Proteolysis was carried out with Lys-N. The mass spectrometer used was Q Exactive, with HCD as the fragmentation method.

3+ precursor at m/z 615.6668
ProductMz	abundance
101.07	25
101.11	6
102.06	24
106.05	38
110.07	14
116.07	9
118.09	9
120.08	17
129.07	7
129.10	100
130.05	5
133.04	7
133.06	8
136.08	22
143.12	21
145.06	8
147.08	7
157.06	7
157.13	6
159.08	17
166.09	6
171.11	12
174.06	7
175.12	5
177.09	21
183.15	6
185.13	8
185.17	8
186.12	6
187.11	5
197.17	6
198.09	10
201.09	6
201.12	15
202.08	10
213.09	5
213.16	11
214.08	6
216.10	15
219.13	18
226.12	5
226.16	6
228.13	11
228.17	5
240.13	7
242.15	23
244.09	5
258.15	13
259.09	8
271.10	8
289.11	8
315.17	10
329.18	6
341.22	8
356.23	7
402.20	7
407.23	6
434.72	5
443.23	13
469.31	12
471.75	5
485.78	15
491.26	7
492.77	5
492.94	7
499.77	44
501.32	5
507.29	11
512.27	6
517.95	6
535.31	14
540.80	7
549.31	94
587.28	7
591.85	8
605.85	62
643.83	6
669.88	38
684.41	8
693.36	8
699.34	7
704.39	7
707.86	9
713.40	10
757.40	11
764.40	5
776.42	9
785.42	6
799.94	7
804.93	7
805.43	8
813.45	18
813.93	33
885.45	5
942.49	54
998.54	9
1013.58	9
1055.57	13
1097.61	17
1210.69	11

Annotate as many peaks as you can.
101.07,imm. Q
101.11,a1
102.06,imm. E
106.05,y1
186.12,b2
198.09,int GTG-H2O
201.12,y2-H2O
202.08,int SGG
216.10,int GTG
219.13,y2
228.13,int GGL
258.15,y3-H2O
289.11,int SSGG
315.17,y4-H2O
329.18,int IQS
341.22,int QIV
402.20,y5-H2O
434.72,b8-NH3(2+)
443.23,b8(2+)
491.26,b9-NH3(2+)
499.77,b9(2+)
540.80,b10-NH3(2+)
549.31,b10(2+)
605.85,b11(2+)
669.88,b12(2+)
704.39,b13-H2O(2+)
713.40,b13(2+)
757.40,b7
776.42,b15-H2O(2+)
785.42,b15(2+)
804.93,b16-H2O(2+)
805.43,b16-NH3(2+)
813.93,b16(2+)
885.45,b8
998.54,b9
1097.61,b10
1210.69,b11

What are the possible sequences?
KGTGREQQIVIQSSGGLS (99%)

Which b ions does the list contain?
b2, b7, b8, b9, b10, b11, b12, b13, b15 and b16.

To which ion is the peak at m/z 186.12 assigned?
Ion: b2. m/z: 186.12. Corresponds to the first 2 residues (KG), charge 1+.

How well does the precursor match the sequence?
That is an error of +1.8 ppm, since the calculated m/z is 615.6657.